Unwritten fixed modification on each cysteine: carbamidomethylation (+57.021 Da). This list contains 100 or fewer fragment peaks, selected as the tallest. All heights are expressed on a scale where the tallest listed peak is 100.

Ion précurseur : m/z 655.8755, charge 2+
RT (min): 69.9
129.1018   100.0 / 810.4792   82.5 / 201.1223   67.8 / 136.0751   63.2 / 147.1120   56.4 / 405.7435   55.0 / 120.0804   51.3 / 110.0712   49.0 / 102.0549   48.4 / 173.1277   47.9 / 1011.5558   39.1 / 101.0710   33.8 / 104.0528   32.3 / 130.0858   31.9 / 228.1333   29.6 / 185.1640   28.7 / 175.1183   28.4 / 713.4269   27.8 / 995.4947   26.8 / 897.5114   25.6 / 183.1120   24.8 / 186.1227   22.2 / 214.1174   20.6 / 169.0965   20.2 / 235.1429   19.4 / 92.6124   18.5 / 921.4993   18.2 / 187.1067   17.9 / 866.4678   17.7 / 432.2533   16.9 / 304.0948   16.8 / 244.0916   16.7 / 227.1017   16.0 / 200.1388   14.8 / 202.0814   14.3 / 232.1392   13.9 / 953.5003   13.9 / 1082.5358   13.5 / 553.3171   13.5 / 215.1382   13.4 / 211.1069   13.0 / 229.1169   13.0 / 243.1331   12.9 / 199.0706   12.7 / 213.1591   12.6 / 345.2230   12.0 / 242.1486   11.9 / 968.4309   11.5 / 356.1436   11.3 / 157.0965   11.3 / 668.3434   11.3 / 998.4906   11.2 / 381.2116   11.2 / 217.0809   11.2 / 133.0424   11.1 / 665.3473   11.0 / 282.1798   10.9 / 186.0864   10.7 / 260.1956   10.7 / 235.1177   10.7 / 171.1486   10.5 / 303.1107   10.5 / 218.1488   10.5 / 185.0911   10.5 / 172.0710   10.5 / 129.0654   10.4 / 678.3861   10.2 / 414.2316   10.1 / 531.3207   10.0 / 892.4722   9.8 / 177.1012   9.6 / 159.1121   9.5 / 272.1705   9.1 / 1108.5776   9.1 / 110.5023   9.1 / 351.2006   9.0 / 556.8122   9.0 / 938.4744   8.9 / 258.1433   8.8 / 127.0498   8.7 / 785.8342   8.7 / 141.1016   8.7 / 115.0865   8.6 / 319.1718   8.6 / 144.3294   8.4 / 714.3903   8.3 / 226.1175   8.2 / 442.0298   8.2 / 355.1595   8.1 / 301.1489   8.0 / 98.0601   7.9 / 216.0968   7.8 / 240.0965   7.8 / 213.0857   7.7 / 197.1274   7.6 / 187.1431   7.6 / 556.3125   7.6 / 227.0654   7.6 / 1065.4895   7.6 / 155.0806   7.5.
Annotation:
* 175.12 = y(1)
* 232.14 = y(2)
* 345.22 = y(3)
* 713.43 = y(7)
* 810.48 = y(8)
* 405.74 = y(8)(2+)
* 897.51 = y(9)
* 1011.56 = y(10)
* 201.12 = b(2)
* 414.23 = b(4)
* 183.11 = b(2)-H2O
* 282.18 = b(3)-H2O
* 173.13 = a(2)
* 301.15 = SVN internal
Best hit: LSVNSPPTAVIGR (very high)
Elemental formula: C57H99N17O18
Cleavages seen: 8 of 12
Taxon: Sparus aurata
Residues the ladder does not order: L1-S2, P7-V10
Probable co-eluting peptide: LNESSTFVLGSR, charge 2, m/z 655.34; its peaks: b(2) 228.13, y(3) 319.17, y(4) 432.25, y(5) 531.32, y(6) 678.39, y(8) 866.47, y(9) 953.50, y(10) 1082.54

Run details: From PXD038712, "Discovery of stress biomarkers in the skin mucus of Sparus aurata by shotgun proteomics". The origin of the sample is Sparus aurata. Sample conditions: material: skin mucus; treatment: hypoxia. Digestion protease: trypsin. For these measurements the instrument was Q Exactive.